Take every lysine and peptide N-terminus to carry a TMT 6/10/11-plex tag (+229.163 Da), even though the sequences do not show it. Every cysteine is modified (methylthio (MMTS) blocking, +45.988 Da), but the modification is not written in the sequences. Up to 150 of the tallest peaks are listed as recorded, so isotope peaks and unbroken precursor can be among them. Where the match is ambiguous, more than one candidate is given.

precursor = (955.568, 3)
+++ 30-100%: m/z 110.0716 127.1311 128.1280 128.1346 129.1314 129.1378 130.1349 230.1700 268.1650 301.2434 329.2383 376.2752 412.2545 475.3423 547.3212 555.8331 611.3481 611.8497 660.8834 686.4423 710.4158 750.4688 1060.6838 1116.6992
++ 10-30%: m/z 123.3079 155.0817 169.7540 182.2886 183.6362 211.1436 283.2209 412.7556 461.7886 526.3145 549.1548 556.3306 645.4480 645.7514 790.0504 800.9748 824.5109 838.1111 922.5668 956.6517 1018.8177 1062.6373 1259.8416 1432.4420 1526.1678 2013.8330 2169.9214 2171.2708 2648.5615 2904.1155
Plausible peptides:
1) VPFIHVGNQVVSELGPIVQFVK (confident, 99%)
Elemental formula: C130[13C]8H220N30[15N]2O33; Theoretical neutral mass: 2863.6730 Da; Explained intensity: 70%; Backbone bonds with an ion: 12 of 21; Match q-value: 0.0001; From protein: Metaxin-2 (MTX2, G1SVU0); Location: 72-93; Taxon: Oryctolagus cuniculus; Neutral mass: 2863.682 Da; Stretches of unproven order: P2-I4, G7-N8, S12-L14, G15-V18, Q19-F20
Fragment assignments:
110.0716 → H immonium
127.1311 → reporter ion
128.1280 → reporter ion
128.1346 → reporter ion
129.1314 → reporter ion
129.1378 → reporter ion
130.1349 → reporter ion
155.0817 → internal-GP
211.1436 → internal-PI
230.1700 → whole tag
268.1650 → internal-LGP
301.2434 → a1
329.2383 → b1
376.2752 → y1
412.2545 → b5^2
412.7556 → b5^2 isotope
461.7886 → b6^2
475.3423 → y2
547.3212 → b8^2
611.3481 → b9^2
611.8497 → b9^2 isotope
660.8834 → b10^2
686.4423 → b4
710.4158 → b11^2
750.4688 → y4
922.5668 → b6
1116.6992 → y8

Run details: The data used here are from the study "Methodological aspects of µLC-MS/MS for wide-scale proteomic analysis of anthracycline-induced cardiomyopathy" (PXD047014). organism=Oryctolagus cuniculus. Sample conditions: strain: New Zealand White; material: left ventricular myocardium; tmt channels: daunorubicin-treated and saline control, 3 animals each. Cleavage enzyme: trypsin. Run on Q Exactive, fragmented with HCD.